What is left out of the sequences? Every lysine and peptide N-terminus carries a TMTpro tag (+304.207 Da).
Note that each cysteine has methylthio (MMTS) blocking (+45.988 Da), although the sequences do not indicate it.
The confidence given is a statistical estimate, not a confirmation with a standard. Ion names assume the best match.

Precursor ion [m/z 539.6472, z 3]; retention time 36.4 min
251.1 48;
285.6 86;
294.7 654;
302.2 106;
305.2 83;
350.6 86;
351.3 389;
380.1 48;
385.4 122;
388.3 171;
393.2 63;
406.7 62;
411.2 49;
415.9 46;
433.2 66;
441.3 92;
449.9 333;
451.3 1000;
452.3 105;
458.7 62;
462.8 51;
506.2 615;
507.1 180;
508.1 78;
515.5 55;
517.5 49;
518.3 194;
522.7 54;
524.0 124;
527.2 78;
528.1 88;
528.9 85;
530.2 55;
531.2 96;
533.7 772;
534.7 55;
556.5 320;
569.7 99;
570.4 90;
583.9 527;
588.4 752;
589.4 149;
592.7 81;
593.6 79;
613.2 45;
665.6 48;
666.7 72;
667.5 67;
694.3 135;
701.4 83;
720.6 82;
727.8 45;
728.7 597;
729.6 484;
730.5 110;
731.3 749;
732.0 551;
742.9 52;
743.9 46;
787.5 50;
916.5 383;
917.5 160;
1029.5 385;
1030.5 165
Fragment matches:
451.3: y1
533.7: p-18^3
588.4: y2
294.7: y2^2
506.2: b2
583.9: b8^2
1029.5: b7
916.5: b6
449.9: b6-18^2
556.5: y7^2
507.1: b2 13C
1030.5: b7 13C
589.4: y2 13C
385.4: b5-18^2
302.2: b3^2
452.3: y1 13C
570.4: y2-18
350.6: b4^2
701.4: y3
458.7: b6^2
406.7: y4-18^2
515.5: b7^2
787.5: b5
415.9: y4^2
613.2: y8^2
Sequences that fit:
- SNPPSELHK 0.99
Modifications: only the fixed ones
Monoisotopic mass: 1615.9179 Da
Error: +1.2 ppm
Matched intensity: 56%
Cleavages seen: 8 of 8
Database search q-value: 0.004
Species: Homo sapiens
Measured neutral mass: 1615.920 Da

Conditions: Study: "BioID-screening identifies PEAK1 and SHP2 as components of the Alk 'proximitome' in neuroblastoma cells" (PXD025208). Species of origin: Homo sapiens. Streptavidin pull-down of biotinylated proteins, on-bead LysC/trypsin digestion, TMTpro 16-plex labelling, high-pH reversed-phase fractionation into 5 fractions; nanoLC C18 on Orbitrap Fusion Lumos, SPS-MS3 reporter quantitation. The sample: strain: neuroblastoma cell line expressing inducible ALK-BirA*; material: cells; extract: streptavidin pull-down of biotinylated proteins. Proteolysis: trypsin. The peptide ions were fragmented by CID; the mass spectrometer was Orbitrap Fusion Lumos. Fragment masses are of low resolution, good to about 0.5 m/z.